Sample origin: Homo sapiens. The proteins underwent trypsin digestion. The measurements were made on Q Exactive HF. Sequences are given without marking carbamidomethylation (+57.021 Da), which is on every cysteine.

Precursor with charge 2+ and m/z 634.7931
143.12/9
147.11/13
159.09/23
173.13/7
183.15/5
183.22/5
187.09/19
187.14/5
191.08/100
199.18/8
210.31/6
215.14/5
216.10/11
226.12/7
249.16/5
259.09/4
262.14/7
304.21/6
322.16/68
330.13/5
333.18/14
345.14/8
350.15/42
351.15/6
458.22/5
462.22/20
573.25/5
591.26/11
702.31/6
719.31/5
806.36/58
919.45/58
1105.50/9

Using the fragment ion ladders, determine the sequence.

From precursor m/z 634.7931 and charge 2+, the neutral mass comes to 1267.572 Da.

Series: y; read from: C-terminus; start: water plus a proton (19.018):
y1 147.11: +128.09 = K
y2 262.14: +115.03 = D
y3 333.18: +71.04 = A
y4 462.22: +129.04 = E
y5 591.26: +129.04 = E
y6 719.31: +128.05 = Q
y7 806.36: +87.05 = S
y8 919.45: +113.09 = L/I
What is left from the last y ion to MH+: 349.13 = tentatively W + Y, order unknown

Reading, N- to C-terminus: <349.13>LSQEEADK (unresolved stretches are given as masses). Read L as L or I.

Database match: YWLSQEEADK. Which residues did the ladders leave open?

YW accounts for the 349.13 gap (calc. 349.143).
Whole peptide: calculated 1267.572 Da, measured 1267.572.

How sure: very high
Peak assignments: 147.11 (y1), 159.09 (Imm-W), 216.10 (internal SQ), 259.09 (internal EE), 262.14 (y2), 322.16 (a2), 330.13 (internal EEA), 333.18 (y3), 350.15 (b2), 351.15 (y6-H2O 2+), 458.22 (internal LSQE), 462.22 (y4), 573.25 (y5-H2O), 591.26 (y5), 702.31 (y6-NH3), 719.31 (y6), 806.36 (y7), 919.45 (y8), 1105.50 (y9)